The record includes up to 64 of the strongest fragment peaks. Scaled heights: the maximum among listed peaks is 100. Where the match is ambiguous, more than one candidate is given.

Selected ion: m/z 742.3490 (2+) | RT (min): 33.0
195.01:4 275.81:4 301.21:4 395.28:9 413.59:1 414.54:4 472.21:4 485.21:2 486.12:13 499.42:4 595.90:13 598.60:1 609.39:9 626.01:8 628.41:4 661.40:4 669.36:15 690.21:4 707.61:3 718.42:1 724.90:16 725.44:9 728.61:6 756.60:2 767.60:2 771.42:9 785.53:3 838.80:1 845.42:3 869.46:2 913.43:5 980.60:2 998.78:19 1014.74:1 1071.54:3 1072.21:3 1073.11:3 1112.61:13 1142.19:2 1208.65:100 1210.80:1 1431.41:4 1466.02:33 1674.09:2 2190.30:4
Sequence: FQHGTGQLENPQK
Confidence: firm, 99%
PTMs: none | Chemical formula: C64H98N20O21 | Precursor mass error: -25.7 ppm | Intensity explained: 52% | Bonds covered: 8 of 12 | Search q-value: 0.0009 | Protein: Large ribosomal subunit protein uL29 (rpmC, A0A975B4Z1) | Residues: 30-42 | Observed mass: 1482.683 Da | Order not shown by the fragments: F1-Q2, G4-T5, P11-K13
Peak labels: 395.28 is b3-H2O, 486.12 is y4, 595.90 is y11-H2O++, 628.41 is b6, 728.61 is y6, 869.46 is b8, 913.43 is y8, 980.60 is b9-H2O, 998.78 is b9, 1071.54 is y10, 1112.61 is b10, 1208.65 is y11

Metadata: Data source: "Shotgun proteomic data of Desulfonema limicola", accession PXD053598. Material from Desulfonema limicola str. Jadebusen was analysed. Sample conditions: strain: Jadebusen; material: cells; extract: whole-cell urea/thiourea lysate, tryptic in-solution digest (shotgun). Cleavage enzyme: trypsin. Spectra from Bruker Daltonics amaZon series. Fragment masses are of low resolution, good to about 0.5 m/z.